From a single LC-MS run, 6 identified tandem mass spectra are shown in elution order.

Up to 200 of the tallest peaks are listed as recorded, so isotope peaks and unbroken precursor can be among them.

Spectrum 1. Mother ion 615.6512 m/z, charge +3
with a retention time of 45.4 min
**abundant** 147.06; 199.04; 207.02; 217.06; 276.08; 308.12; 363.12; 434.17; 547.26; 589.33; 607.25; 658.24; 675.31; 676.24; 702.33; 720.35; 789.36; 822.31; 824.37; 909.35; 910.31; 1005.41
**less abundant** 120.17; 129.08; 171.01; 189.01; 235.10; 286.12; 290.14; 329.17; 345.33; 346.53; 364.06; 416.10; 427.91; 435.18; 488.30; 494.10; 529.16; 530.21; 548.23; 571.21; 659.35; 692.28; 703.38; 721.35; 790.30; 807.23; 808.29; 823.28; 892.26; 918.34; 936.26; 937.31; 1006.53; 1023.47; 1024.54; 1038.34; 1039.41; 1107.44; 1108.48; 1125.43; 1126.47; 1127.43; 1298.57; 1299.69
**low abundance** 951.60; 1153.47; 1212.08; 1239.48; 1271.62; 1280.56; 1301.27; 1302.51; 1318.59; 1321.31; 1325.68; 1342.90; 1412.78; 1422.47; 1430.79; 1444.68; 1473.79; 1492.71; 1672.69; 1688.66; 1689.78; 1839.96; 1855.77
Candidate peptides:
#1 GIHPTTISESFQLASEK (0.99)
Explained peaks: 363.12 -> y3, 547.26 -> y5, 434.17 -> y4, 308.12 -> b3, 658.24 -> y6-NH3, 909.35 -> y8, 675.31 -> y6, 822.31 -> y7, 607.25 -> b6, 1005.41 -> b10-H2O, 276.08 -> y2, 720.35 -> b7, 589.33 -> b6-H2O, 147.06 -> y1, 789.36 -> b8-H2O, 702.33 -> b7-H2O, 910.31 -> y8 isotope, 659.35 -> y6-NH3 isotope, 823.28 -> y7 isotope, 807.23 -> b8, 120.17 -> Imm-F, 1125.43 -> y10, 171.01 -> b2, 129.08 -> y1-H2O, 290.14 -> b3-H2O, 692.28 -> a7, 1023.47 -> b10, 1038.34 -> y9, 1126.47 -> y10 isotope, 364.06 -> y3 isotope, 703.38 -> b7-H2O isotope, 548.23 -> y5 isotope, 721.35 -> b7 isotope, 790.30 -> b8-H2O isotope, 435.18 -> y4 isotope, 529.16 -> y5-H2O, 488.30 -> b5-H2O, 808.29 -> b8 isotope, 416.10 -> y4-H2O, 918.34 -> b9-H2O, 1006.53 -> b10-H2O isotope, 1039.41 -> y9 isotope, 1108.48 -> y10-NH3, 1107.44 -> y10-H2O, 1298.57 -> b12, 1280.56 -> b12-H2O

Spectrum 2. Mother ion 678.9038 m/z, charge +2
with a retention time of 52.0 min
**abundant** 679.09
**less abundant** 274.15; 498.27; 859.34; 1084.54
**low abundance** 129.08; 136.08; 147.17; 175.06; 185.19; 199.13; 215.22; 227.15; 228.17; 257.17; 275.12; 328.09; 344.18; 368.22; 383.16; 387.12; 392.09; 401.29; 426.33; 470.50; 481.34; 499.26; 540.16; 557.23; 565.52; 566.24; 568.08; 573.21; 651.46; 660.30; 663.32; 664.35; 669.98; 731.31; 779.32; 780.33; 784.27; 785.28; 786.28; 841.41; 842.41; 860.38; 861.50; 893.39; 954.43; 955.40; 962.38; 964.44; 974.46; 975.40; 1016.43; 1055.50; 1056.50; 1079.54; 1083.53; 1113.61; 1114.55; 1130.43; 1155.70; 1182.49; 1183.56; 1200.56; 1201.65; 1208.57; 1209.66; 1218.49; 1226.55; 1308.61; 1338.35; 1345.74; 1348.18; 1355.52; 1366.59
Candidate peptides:
#1 ILRDPVFLEVR (0.99)
Explained peaks: 274.15 -> y2, 859.34 -> y7, 498.27 -> b4, 1083.53 -> b9, 860.38 -> y7 isotope, 175.06 -> y1, 199.13 -> a2, 227.15 -> b2, 669.98 -> parent-H2O 2+, 841.41 -> b7, 974.46 -> y8, 383.16 -> b3, 1182.49 -> b10, 1130.43 -> y9, 663.32 -> y5, 257.17 -> y2-NH3, 1183.56 -> b10 isotope, 954.43 -> b8, 1226.55 -> y10-NH3

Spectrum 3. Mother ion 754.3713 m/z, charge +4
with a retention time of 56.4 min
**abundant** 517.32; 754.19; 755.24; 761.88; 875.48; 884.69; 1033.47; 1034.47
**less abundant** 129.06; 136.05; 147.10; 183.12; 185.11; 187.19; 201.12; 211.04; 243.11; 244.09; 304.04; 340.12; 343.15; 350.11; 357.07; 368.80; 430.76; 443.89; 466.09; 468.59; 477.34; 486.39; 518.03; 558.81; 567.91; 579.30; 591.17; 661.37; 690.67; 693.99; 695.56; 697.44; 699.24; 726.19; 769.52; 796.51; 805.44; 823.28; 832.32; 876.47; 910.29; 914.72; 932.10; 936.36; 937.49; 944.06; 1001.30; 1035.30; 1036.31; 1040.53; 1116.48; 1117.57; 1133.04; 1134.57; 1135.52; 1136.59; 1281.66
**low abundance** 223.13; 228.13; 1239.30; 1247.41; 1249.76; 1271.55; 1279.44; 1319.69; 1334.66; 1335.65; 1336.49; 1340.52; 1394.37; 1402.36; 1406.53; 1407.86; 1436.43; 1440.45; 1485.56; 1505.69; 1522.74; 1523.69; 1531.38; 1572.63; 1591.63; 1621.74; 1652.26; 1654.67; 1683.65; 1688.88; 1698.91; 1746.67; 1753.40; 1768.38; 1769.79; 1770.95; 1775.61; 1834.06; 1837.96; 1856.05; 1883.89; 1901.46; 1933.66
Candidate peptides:
#1 VLHMDRNSYYGGESASITPLEDLYKR (0.99)
Explained peaks: 1033.47 -> y8, 1034.47 -> y8 isotope, 875.48 -> b16-H2O 2+, 517.32 -> y8 2+, 884.69 -> b16 2+, 761.88 -> b13 2+, 805.44 -> b14 2+, 823.28 -> y6, 567.91 -> y9 2+, 832.32 -> b15-NH3 2+ or b15-H2O 2+, 796.51 -> b14-H2O 2+, 697.44 -> b12 2+, 136.05 -> Imm-Y, 693.99 -> b19 3+ or y5, 1134.57 -> y9, 350.11 -> b3, 579.30 -> y4, 185.11 -> a2, 661.37 -> b18 3+, 1116.48 -> b9 or y9-H2O, 558.81 -> b9 2+, 932.10 -> b17-H2O 2+, 936.36 -> y7, 466.09 -> y3, 477.34 -> b8 2+, 1247.41 -> y10, 1279.44 -> b10, 1334.66 -> y11, 1335.65 -> y11 isotope, 1591.63 -> b14-H2O, 1621.74 -> y14

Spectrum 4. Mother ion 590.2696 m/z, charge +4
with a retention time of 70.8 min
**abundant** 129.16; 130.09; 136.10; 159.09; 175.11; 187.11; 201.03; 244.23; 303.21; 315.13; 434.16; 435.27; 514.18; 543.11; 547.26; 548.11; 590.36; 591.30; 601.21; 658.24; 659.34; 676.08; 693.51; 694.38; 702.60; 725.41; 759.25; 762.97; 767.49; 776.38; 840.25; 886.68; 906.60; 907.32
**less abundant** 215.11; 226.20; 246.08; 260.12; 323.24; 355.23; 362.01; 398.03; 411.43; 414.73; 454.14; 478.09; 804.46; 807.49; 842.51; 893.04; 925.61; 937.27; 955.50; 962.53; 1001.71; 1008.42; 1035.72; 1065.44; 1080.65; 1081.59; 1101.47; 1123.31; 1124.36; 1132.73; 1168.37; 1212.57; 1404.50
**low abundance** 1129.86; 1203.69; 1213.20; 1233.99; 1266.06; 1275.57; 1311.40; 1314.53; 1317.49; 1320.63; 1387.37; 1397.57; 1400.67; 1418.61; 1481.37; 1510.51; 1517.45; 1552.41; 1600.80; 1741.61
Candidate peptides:
#1 GEWQRGFFDHGSFMEIMQR (0.99)
Explained peaks: 434.16 -> y3, 702.60 -> b12 2+, 547.26 -> y4, 659.34 -> b11 2+, 776.38 -> b13 2+, 175.11 -> y1, 159.09 -> Imm-W, 676.08 -> y11 2+, 187.11 -> b2, 906.60 -> b15 2+, 303.21 -> y2, 807.49 -> y6, 1123.31 -> b9, 1124.36 -> b9 isotope, 1008.42 -> b8, 1404.50 -> b12, 1317.49 -> b11

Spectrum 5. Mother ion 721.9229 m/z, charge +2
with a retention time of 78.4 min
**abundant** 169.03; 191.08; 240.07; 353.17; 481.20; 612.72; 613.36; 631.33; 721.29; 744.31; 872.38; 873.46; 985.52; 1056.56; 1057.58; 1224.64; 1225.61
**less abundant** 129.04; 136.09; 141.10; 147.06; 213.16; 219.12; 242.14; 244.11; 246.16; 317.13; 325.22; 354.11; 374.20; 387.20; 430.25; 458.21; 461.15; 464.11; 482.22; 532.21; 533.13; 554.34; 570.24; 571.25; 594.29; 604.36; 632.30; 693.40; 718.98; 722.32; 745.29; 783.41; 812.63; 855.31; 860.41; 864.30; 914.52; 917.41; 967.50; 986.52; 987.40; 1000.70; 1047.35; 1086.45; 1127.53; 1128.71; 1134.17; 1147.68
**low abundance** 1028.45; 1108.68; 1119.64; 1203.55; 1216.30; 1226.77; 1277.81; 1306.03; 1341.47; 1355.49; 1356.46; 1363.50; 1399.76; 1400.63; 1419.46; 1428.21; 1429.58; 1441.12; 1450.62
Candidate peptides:
#1 AFPAALQLVASGAVK (0.99)
Explained peaks: 613.36 -> y13 2+, 872.38 -> y9, 744.31 -> y8, 985.52 -> y10, 1056.56 -> y11, 631.33 -> y7, 1224.64 -> y13, 191.08 -> a2, 873.46 -> y9 isotope, 1057.58 -> y11 isotope, 1225.61 -> y13 isotope, 532.21 -> y6, 147.06 -> y1, 1127.53 -> y12, 129.04 -> y1-H2O, 745.29 -> y8 isotope, 986.52 -> y10 isotope, 632.30 -> y7 isotope, 1128.71 -> y12 isotope, 461.15 -> y5, 374.20 -> y4, 387.20 -> b4, 246.16 -> y2, 219.12 -> b2, 317.13 -> y3, 533.13 -> y6 isotope, 430.25 -> a5, 458.21 -> b5, 967.50 -> y10-H2O, 571.25 -> b6, 1108.68 -> b12-H2O

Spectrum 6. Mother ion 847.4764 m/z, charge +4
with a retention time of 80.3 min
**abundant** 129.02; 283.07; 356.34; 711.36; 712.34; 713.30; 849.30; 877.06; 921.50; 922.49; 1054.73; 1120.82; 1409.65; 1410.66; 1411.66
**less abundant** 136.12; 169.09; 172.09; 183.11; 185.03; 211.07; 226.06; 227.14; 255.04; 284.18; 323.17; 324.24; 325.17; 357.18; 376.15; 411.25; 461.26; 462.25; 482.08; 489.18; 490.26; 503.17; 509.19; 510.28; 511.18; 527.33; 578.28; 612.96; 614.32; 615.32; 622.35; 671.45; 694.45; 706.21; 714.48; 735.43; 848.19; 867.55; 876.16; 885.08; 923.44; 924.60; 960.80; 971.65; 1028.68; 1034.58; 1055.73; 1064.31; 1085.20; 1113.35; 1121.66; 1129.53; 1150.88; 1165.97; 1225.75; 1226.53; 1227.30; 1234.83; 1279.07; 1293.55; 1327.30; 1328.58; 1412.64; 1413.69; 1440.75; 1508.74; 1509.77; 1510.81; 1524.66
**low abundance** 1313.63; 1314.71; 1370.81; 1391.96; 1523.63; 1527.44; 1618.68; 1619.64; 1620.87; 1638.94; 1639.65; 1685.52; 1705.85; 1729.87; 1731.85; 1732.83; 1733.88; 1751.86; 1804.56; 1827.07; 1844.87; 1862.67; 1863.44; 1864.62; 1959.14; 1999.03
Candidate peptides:
#1 AGVPGQPEPPKPSAPVQLKVPYDLPLPSGVVPR (0.98)
Explained peaks: 711.36 -> y7, 356.34 -> y7 2+, 1410.66 -> b15, 921.50 -> y9, 1411.66 -> b15 isotope, 1409.65 -> y13, 129.02 -> b2, 876.16 -> b18 2+, 614.32 -> y6, 1034.58 -> y10, 527.33 -> y5, 461.26 -> y9 2+, 1028.68 -> y19-H2O 2+, 1064.31 -> y20-H2O 2+, 578.28 -> b12 2+ or y16-H2O 3+, 1509.77 -> b16, 136.12 -> Imm-Y, 1510.81 -> b16 isotope, 1313.63 -> b14

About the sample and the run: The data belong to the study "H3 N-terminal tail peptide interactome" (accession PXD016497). The sample comes from Xenopus laevis. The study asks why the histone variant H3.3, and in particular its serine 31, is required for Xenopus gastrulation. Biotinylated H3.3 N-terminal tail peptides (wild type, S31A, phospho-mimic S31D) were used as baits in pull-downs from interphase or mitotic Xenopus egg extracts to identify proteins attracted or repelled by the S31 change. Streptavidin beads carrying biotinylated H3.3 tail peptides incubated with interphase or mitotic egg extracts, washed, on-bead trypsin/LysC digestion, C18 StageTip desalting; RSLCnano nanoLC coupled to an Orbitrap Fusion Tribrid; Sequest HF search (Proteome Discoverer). Sample details: material: egg extract; extract: biotinylated H3.3 N-terminal tail peptide pull-down, streptavidin beads. The protease used was trypsin. These are HCD spectra. Fragment masses are of low resolution, good to about 0.5 m/z.